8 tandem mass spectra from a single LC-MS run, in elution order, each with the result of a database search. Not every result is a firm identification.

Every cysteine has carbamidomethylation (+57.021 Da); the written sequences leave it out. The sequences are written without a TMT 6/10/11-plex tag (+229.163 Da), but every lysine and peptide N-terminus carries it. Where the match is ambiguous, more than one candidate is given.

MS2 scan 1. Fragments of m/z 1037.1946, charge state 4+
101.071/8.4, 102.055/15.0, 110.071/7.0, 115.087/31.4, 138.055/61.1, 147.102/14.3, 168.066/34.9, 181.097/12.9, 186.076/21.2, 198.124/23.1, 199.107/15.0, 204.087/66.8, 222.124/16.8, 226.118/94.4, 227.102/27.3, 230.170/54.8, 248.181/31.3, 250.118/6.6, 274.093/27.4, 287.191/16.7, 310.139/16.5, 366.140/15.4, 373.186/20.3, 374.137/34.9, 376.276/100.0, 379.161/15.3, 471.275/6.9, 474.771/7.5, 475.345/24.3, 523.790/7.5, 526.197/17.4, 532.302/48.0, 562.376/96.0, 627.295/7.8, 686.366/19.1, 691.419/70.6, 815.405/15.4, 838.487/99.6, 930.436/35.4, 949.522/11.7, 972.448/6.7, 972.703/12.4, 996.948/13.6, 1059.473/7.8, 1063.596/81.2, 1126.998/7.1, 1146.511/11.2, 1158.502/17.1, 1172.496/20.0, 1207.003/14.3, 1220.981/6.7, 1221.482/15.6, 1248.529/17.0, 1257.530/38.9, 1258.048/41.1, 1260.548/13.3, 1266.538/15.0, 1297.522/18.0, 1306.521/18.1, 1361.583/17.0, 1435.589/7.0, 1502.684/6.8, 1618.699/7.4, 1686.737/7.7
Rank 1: GPSSQEDESGGLEDS[Phospho]PDRGACST[Phospho]PEM[Oxidation]PQFESVK at M+1
Reliability: 0.65
Alternative assignments: GPSSQEDESGGLEDS[Phospho]PDRGACS[Phospho]TPEM[Oxidation]PQFESVK at M+1, probability 0.25; GPSSQEDESGGLEDSPDRGACS[Phospho]T[Phospho]PEM[Oxidation]PQFESVK at M+1, probability 0.05
The fragments leave the site open.
Species: Mus musculus
Peak assignments for the first candidate:
ion	m/z
immonium Q	101.071
immonium E	102.055
internal PQ-CO	198.124
internal PE-CO	199.107
internal PQ	226.118
internal PE	227.102
cleaved tag	230.170
b1	287.191
internal PQF	373.186
internal PEM[Oxidation]	374.137
y1	376.276
b3	471.275
y6-H2O^2	474.771
y2	475.345
y7-NH3^2	523.790
y7^2	532.302
y3	562.376
b5	686.366
y4	691.419
b6	815.405
y5	838.487
b7	930.436
y6-NH3	949.522
b8	1059.473
y7	1063.596
b9	1146.511
b21^2	1220.981
b21^2 isotope	1221.482
b11	1260.548
b13	1502.684
b15-H3PO4	1686.737

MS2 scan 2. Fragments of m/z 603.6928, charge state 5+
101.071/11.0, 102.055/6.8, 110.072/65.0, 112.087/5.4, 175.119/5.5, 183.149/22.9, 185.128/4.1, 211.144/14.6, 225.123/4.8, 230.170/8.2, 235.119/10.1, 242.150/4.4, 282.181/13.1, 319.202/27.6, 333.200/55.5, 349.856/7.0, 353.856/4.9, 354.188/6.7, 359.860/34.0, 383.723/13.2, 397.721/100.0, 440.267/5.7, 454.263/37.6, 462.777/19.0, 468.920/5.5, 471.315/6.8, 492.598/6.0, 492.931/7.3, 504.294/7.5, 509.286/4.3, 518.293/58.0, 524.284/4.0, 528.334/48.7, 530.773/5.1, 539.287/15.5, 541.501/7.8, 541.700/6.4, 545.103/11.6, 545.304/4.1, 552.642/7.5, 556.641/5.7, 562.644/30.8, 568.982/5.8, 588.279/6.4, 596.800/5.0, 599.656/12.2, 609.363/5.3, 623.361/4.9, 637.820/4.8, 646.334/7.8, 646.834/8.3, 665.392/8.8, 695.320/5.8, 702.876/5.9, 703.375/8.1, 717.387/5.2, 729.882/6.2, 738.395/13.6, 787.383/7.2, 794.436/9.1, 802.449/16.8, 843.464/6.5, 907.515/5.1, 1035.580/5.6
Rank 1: VAAGHELQPLAIVDQRPSS[Phospho]RAS[Phospho]S[Phospho]R
Reliability: 0.20
Alternative assignments: VAAGHELQPLAIVDQRPS[Phospho]S[Phospho]RASS[Phospho]R, probability 0.20; VAAGHELQPLAIVDQRPS[Phospho]SRAS[Phospho]S[Phospho]R, probability 0.20; VAAGHELQPLAIVDQRPS[Phospho]S[Phospho]RAS[Phospho]SR, probability 0.20; something unlisted, probability 0.20
The fragments leave the site open.
Species: Mus musculus
Peak assignments for the first candidate:
ion	m/z
immonium Q	101.071
immonium E	102.055
immonium H	110.072
immonium R-NH3	112.087
y1	175.119
internal PL-CO	183.149
internal LA	185.128
internal PL	211.144
cleaved tag	230.170
internal LQ	242.150
internal PLA	282.181
b5^2	333.200
b6^2	397.721
b7^2	454.263
b3	471.315
b8-H2O^2	509.286
b8^2	518.293
b4	528.334
internal PLAIVD	609.363
b10^2	623.361
b5	665.392
b6	794.436
b7	907.515
b8	1035.580

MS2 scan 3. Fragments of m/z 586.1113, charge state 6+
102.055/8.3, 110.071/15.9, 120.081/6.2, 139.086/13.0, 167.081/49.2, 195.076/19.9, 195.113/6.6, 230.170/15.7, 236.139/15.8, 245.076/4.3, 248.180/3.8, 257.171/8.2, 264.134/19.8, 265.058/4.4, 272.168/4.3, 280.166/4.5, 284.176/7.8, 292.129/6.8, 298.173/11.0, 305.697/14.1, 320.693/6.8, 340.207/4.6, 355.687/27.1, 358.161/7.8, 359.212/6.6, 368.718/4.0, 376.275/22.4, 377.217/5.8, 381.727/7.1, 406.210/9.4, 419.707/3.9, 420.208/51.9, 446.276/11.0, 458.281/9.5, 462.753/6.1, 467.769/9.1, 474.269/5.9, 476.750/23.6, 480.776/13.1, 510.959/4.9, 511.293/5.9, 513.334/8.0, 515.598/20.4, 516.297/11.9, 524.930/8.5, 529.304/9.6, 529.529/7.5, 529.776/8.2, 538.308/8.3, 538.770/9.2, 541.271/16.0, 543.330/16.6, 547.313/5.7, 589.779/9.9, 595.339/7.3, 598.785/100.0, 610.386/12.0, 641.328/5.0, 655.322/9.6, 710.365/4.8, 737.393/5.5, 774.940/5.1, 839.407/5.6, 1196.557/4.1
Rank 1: EVHDELEDLPS[Phospho]PPPPLS[Phospho]PPPTTS[Phospho]PHK
Reliability: 0.90
PTMs: phosphorylation on S11, phosphorylation on S17 and phosphorylation on S23
Precursor error: +2.1 ppm
Share of listed intensity explained: 56%
Species: Mus musculus
Peak assignments:
ion	m/z
immonium E	102.055
immonium H	110.071
internal PP	195.113
cleaved tag	230.170
internal DE	245.076
y2^2	257.171
internal PS[Phospho]	265.058
b3^2	298.173
y3^2	305.697
y4-H3PO4^2	340.207
b4^2	355.687
internal DEL	358.161
b1	359.212
y1	376.275
b5^2	420.208
b2	458.281
b6^2	476.750
y2	513.334
y8-H3PO4^2	538.308
y7^2	538.770
b7^2	541.271
b8-H2O^2	589.779
b3	595.339
b8^2	598.785
y3	610.386
b9^2	655.322
b4	710.365
b5	839.407
b8	1196.557

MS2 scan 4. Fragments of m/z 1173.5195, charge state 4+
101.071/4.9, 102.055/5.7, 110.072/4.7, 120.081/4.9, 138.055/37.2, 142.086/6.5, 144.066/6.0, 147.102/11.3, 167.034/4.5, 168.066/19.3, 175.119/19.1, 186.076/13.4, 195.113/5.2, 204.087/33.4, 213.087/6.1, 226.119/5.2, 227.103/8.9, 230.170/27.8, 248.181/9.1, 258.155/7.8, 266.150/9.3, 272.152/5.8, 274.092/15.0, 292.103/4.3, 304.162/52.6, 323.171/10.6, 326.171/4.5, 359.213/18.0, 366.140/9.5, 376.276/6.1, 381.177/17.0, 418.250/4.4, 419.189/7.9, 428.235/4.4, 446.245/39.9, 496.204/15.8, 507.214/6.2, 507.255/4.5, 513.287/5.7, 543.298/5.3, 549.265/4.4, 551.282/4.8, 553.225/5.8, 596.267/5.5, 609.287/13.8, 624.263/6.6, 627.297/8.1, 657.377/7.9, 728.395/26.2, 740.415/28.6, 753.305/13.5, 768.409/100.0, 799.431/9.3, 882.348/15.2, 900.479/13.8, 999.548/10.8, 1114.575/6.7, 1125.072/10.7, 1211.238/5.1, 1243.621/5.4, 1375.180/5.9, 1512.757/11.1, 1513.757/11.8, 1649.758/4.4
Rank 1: ESPPQPPADDGAEEPGS[Phospho]ETSDAKS[Phospho]T[Phospho]PTAEDVTAPLVDER
Reliability: 0.15
Alternative assignments: ESPPQPPADDGAEEPGSETS[Phospho]DAKS[Phospho]T[Phospho]PTAEDVTAPLVDER, probability 0.15; ESPPQPPADDGAEEPGS[Phospho]ETS[Phospho]DAKST[Phospho]PTAEDVTAPLVDER, probability 0.15; ESPPQPPADDGAEEPGSET[Phospho]SDAKS[Phospho]T[Phospho]PTAEDVTAPLVDER, probability 0.10; something unlisted, probability 0.45
The fragments leave the site open.
Peak assignments for the first candidate:
ion	m/z
immonium Q	101.071
immonium E	102.055
y1	175.119
internal PP	195.113
internal PQ	226.119
internal EP	227.103
cleaved tag	230.170
internal PPA	266.150
y2	304.162
internal PPQ	323.171
b1	359.213
internal PPAD	381.177
a2	418.250
y3	419.189
b2-H2O	428.235
b2	446.245
internal PPADD	496.204
b3	543.298
internal PPADDG	553.225
y6	728.395
a5	740.415
b5	768.409
y7	799.431
y8	900.479
y9	999.548
y10	1114.575
y11	1243.621
y14	1512.757
y14 isotope	1513.757
b14	1649.758

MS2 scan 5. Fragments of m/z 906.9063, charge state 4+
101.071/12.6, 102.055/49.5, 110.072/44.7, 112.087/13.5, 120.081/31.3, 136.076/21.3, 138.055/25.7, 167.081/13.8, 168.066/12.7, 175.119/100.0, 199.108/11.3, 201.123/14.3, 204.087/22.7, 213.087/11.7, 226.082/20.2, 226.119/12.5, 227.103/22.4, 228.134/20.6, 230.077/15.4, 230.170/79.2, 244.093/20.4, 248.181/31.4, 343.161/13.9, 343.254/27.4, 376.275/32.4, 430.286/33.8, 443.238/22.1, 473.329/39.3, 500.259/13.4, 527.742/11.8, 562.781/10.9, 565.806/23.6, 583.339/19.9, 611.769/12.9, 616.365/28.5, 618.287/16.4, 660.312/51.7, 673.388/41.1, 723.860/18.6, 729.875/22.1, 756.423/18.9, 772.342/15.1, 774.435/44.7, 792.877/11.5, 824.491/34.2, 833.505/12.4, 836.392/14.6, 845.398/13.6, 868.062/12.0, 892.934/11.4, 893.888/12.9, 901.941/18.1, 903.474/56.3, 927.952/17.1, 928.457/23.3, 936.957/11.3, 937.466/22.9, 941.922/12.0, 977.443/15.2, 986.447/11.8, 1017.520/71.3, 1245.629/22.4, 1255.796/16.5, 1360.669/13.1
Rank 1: LSWGTENLDNVALSSS[Phospho]PIHSGRS[Phospho]S[Phospho]PCLDR
Reliability: 0.30
Alternative assignments: LSWGTENLDNVALSSS[Phospho]PIHS[Phospho]GRSS[Phospho]PCLDR, probability 0.25; LSWGTENLDNVALS[Phospho]SSPIHSGRS[Phospho]S[Phospho]PCLDR, probability 0.05; LSWGTENLDNVALSSS[Phospho]PIHS[Phospho]GRS[Phospho]SPCLDR, probability 0.05; something unlisted, probability 0.35
The fragments leave the site open.
Peak assignments for the first candidate:
ion	m/z
immonium E	102.055
immonium H	110.072
immonium R-NH3	112.087
y1	175.119
cleaved tag	230.170
internal NLD	343.161
b1	343.254
b2	430.286
b3	616.365
y5	660.312
b4	673.388
b5-H2O	756.423
y13-H3PO4^2	772.342
b5	774.435
b6	903.474
b7	1017.520
b9	1245.629

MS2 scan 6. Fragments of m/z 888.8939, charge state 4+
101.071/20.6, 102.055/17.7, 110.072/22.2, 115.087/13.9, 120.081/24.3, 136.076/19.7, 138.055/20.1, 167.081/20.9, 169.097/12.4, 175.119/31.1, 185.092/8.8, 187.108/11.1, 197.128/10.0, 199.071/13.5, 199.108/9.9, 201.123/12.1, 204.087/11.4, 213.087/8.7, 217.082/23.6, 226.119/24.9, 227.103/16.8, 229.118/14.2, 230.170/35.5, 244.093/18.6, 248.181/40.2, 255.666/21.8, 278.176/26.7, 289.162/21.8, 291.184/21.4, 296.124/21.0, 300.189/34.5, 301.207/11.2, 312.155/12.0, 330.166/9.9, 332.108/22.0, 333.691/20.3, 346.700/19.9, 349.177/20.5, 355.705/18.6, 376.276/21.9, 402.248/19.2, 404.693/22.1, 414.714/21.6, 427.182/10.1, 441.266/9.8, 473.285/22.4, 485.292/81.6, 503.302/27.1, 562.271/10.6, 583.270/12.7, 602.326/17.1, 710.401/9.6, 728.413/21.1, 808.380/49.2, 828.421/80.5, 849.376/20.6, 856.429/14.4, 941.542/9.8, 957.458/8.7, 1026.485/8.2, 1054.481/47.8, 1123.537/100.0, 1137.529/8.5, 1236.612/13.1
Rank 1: ATT[Phospho]PQLTDVS[Phospho]EDLDQQSLPS[Phospho]EPEEALNR
Reliability: 0.55
Alternative assignments: AT[Phospho]TPQLTDVS[Phospho]EDLDQQSLPS[Phospho]EPEEALNR, probability 0.20; ATT[Phospho]PQLT[Phospho]DVSEDLDQQSLPS[Phospho]EPEEALNR, probability 0.15; AT[Phospho]TPQLT[Phospho]DVSEDLDQQSLPS[Phospho]EPEEALNR, probability 0.05
The fragments leave the site open.
Species: Mus musculus
Peak assignments for the first candidate:
ion	m/z
immonium Q	101.071
immonium E	102.055
y1	175.119
cleaved tag	230.170
y2	289.162
b1	301.207
internal LTD-H2O	312.155
internal LTD	330.166
y7^2	414.714
internal PEEA	427.182
y4	473.285
b3-H3PO4	485.292
y10-H3PO4^2	562.271
b3	583.270
y5	602.326
b5-H3PO4	710.401
b5	808.380
y7	828.421
y8	957.458
y9-H3PO4	1026.485
y10-H3PO4	1123.537
b8	1137.529
b9	1236.612

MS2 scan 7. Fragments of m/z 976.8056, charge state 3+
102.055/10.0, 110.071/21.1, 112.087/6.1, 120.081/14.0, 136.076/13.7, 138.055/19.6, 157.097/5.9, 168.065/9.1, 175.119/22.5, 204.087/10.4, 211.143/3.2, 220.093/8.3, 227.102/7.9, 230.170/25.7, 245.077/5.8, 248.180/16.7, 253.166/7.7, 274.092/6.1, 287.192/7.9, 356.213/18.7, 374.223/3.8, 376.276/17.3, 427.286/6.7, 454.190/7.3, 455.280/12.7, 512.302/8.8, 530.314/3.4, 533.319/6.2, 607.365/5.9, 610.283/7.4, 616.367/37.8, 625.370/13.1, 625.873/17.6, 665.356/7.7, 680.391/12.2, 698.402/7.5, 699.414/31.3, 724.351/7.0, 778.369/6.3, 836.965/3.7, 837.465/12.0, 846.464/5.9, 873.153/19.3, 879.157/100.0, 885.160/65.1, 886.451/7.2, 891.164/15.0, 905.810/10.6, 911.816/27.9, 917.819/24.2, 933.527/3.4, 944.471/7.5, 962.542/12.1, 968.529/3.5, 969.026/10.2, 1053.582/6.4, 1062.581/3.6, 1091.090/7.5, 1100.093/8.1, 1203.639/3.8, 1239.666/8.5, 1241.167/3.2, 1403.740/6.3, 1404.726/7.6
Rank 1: GS[Phospho]VGPAPSLS[Phospho]ELDLRPPS[Phospho]PINLSR
Reliability: 0.45
Alternative assignments: GS[Phospho]VGPAPS[Phospho]LSELDLRPPS[Phospho]PINLSR, probability 0.45
The fragments leave the site open.
Species: Mus musculus
Peak assignments for the first candidate:
ion	m/z
immonium E	102.055
immonium R-NH3	112.087
y1	175.119
cleaved tag	230.170
b1	287.192
b2-H3PO4	356.213
b2	454.190
b3-H3PO4	455.280
b4-H3PO4	512.302
b4	610.283
y11-H3PO4^2	616.367
y11^2	665.356
b6-H3PO4	680.391
y6	699.414
b6	778.369
y9-H3PO4	962.542

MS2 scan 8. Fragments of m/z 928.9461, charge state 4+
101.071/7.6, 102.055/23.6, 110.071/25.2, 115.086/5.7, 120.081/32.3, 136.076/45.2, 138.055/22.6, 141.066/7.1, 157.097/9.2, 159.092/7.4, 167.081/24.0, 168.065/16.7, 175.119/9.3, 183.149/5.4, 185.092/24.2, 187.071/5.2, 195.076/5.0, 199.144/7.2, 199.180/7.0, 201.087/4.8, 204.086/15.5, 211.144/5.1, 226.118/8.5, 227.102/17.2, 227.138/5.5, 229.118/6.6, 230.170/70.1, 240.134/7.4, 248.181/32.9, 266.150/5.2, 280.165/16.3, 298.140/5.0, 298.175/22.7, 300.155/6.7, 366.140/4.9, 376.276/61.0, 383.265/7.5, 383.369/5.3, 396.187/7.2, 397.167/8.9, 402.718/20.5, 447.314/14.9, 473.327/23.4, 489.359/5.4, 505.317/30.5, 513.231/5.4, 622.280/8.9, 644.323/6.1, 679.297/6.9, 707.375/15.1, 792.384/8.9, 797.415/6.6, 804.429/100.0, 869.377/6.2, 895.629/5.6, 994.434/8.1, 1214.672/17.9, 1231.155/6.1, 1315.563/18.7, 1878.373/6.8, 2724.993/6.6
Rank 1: S[Phospho]PQGLSDTGYSS[Phospho]DGISGSLGEIPSLIPSDEK at M+1
Reliability: 0.20
Alternative assignments: S[Phospho]PQGLSDTGYSSDGIS[Phospho]GSLGEIPSLIPSDEK at M+1, probability 0.20; S[Phospho]PQGLSDTGYSSDGISGS[Phospho]LGEIPSLIPSDEK at M+1, probability 0.20; S[Phospho]PQGLSDTGYS[Phospho]SDGISGSLGEIPSLIPSDEK at M+1, probability 0.15; something unlisted, probability 0.25
The fragments leave the site open.
Peak assignments for the first candidate:
ion	m/z
immonium Q	101.071
immonium E	102.055
immonium Y	136.076
cleaved tag	230.170
internal IPS-H2O	280.165
internal IPS	298.175
internal LGE	300.155
y1	376.276
b1	397.167
y5^2	402.718
y2	505.317
b3	622.280
b4	679.297
y4	707.375
b5	792.384
y5	804.429
b7	994.434
y9	1214.672
b10	1315.563

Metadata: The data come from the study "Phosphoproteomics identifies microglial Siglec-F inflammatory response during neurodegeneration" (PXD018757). Derived from Mus musculus. The protease here was trypsin. The method of fragmentation was HCD.